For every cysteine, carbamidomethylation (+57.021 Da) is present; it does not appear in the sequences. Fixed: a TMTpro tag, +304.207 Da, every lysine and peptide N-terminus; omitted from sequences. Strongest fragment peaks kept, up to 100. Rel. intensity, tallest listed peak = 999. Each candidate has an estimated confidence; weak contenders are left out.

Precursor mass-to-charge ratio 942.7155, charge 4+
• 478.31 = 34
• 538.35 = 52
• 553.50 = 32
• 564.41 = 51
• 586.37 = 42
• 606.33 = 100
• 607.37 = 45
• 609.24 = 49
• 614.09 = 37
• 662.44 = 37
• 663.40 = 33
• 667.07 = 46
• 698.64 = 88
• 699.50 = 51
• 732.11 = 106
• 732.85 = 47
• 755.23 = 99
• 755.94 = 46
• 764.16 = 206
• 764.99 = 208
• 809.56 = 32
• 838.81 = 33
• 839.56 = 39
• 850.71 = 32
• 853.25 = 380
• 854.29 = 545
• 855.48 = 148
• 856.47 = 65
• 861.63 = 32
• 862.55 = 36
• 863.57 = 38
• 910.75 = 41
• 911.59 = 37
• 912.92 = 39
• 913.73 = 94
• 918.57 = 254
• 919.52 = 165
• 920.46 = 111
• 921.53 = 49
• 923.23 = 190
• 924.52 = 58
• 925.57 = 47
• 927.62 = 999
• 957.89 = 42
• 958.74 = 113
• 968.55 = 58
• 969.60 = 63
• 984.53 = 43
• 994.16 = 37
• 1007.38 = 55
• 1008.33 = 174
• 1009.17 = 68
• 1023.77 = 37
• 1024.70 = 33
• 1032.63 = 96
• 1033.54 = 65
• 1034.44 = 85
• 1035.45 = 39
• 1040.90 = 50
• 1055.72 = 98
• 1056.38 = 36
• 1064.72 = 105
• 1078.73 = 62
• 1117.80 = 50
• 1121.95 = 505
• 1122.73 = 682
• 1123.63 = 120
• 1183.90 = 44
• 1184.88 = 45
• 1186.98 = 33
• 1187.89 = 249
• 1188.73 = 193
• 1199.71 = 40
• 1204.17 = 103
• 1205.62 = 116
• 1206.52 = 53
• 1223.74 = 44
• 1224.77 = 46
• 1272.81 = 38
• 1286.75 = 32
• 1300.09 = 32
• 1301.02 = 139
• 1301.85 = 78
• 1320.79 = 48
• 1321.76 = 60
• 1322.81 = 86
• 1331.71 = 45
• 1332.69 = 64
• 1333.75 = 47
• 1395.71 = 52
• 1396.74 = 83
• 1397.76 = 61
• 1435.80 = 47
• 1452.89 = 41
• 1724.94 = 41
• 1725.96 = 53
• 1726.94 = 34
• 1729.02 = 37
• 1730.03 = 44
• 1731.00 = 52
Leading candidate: DADSTEFRPNAPVPLVIDMPEHNPGNLGGTM[+15.9949]R
Posterior probability: 90%
Other possibilities: none close
Molecular formula: C155[13C]7H256N44[15N]2O53S2
Calculated mass: 3766.8368 Da
Error: -1.0 ppm
Backbone bonds with an ion: 8 of 31
From protein: CTP synthase 2 (CTPS2, Q9NRF8)
Location: 418-449
Organism: Homo sapiens
Residues the ladder does not order: D1-D3, S4-E6, F7-V13, P14-L15, V16-D18, P20-E21, H22-G25, N26-R32
Fragment assignments:
mz,ion
927.62,y17^2+
1121.95,b18^2+
853.25,b13^2+
918.57,y9 or y17-H2O^2+
764.16,y7
923.23,b6
606.33,b3
1032.63,y19^2+ or y10
698.64,y13^2+
1395.71,y13
607.37,b3 13C
1300.09,b21^2+

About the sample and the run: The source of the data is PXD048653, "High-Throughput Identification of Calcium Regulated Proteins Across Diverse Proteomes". Species sampled: Homo sapiens. Proteome integral solubility alteration (PISA) thermal stability assays were used to find proteins whose thermostability changes with calcium, across human cell lysate, yeast lysate and mouse mitochondria. In these runs, HEK293T lysates treated with EGTA, calcium, magnesium or calcium plus magnesium were heated over a 42-62 °C gradient, and the soluble fractions were TMTpro-multiplexed and fractionated. Conditions of this sample: strain: HEK293T; material: cell lysate, soluble fraction after heating; treatment: thermal gradient 42-62 °C (PISA); fraction: 2. Proteolytic enzyme: trypsin. Instrument and fragmentation method: Orbitrap Eclipse, CID. Fragment masses are of low resolution, good to about 0.5 m/z.